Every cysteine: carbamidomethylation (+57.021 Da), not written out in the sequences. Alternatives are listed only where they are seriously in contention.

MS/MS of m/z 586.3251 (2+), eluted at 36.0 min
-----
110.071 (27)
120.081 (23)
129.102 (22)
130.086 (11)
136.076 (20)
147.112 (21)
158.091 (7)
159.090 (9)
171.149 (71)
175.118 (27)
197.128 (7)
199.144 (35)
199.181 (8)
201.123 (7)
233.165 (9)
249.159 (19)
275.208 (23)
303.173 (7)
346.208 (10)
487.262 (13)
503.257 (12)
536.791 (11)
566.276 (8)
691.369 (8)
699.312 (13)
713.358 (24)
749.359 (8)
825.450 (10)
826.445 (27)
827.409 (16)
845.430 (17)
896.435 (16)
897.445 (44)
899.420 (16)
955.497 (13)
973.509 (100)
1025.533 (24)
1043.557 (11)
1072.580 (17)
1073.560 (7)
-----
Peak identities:
  120.081 imm F
  129.102 y1-H2O
  130.086 y1-NH3
  147.112 y1
  171.149 a2
  199.144 b2
  275.208 y2
  346.208 b3
  487.262 y8^2+
  536.791 y9^2+
  713.358 y6
  826.445 y7
  897.445 b8
  955.497 y8-H2O
  973.509 y8
  1025.533 b9
  1072.580 y9
Assignment: VVFIFGPDKK and a sodium ion in place of a proton (+21.982 Da), position not fixed by the fragments [high]

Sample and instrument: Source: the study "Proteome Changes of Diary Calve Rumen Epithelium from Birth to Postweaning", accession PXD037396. The sample derives from Bos taurus. The sample: strain: Holstein; material: rumen epithelium. The enzyme used for digestion was trypsin. The instrument in this experiment was Q Exactive HF; ions were fragmented by HCD.